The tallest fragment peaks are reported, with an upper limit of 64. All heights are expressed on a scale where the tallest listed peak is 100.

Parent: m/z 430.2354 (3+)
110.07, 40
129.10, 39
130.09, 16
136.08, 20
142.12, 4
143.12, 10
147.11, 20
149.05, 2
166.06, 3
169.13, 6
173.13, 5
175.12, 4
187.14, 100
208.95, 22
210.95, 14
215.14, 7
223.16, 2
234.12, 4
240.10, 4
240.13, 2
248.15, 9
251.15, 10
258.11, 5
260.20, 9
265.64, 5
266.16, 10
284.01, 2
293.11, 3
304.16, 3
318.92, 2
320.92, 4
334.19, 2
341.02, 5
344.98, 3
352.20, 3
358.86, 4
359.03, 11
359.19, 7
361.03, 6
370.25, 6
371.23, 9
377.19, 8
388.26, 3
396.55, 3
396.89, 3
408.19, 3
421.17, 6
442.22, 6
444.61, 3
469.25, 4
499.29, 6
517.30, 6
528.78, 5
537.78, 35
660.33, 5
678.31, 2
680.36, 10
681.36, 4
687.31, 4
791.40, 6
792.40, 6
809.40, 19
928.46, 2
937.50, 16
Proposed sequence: TLHKEYEQLK
ID confidence: 99%
Alternative assignments: none found
Mods: none
Elemental formula: C58H93N15O18
Explained intensity: 72%
Bond coverage: 9 of 9
Source protein: Intraflagellar transport protein 81 homolog (IFT81, Q8WYA0)
Observed mass: 1287.684 Da
Peak annotations:
110.07, 40 H immonium
129.10, 39 y1-H2O+
130.09, 16 y1-NH3+
136.08, 20 Y immonium
142.12, 4 unassigned
143.12, 10 unassigned
147.11, 20 y1+
149.05, 2 unassigned
166.06, 3 unassigned
169.13, 6 unassigned
173.13, 5 unassigned
175.12, 4 unassigned
187.14, 100 a2+
208.95, 22 unassigned
210.95, 14 unassigned
215.14, 7 b2+
223.16, 2 internal LH-CO
234.12, 4 unassigned
240.10, 4 internal EQ-H2O
240.13, 2 unassigned
248.15, 9 unassigned
251.15, 10 internal LH
258.11, 5 internal EQ
260.20, 9 y2+
265.64, 5 unassigned
266.16, 10 internal HK
284.01, 2 unassigned
293.11, 3 internal EY
304.16, 3 unassigned
318.92, 2 unassigned
320.92, 4 unassigned
334.19, 2 b3-H2O+
341.02, 5 unassigned
344.98, 3 unassigned
352.20, 3 b3+
358.86, 4 y8+++
359.03, 11 unassigned
359.19, 7 unassigned
361.03, 6 unassigned
370.25, 6 y3-H2O+
371.23, 9 y3-NH3+
377.19, 8 unassigned
388.26, 3 y3+
396.55, 3 y9+++
396.89, 3 y9+++ iso1
408.19, 3 unassigned
421.17, 6 internal YEQ
442.22, 6 b7-H2O++
444.61, 3 unassigned
469.25, 4 y7++
499.29, 6 y4-H2O+
517.30, 6 y4+
528.78, 5 y8-H2O++
537.78, 35 y8++
660.33, 5 unassigned
678.31, 2 unassigned
680.36, 10 y5+
681.36, 4 unassigned
687.31, 4 unassigned
791.40, 6 y6-H2O+
792.40, 6 unassigned
809.40, 19 y6+
928.46, 2 unassigned
937.50, 16 y7+

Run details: Taxonomy: Homo sapiens. Protease: trypsin. Precursors were fragmented using HCD.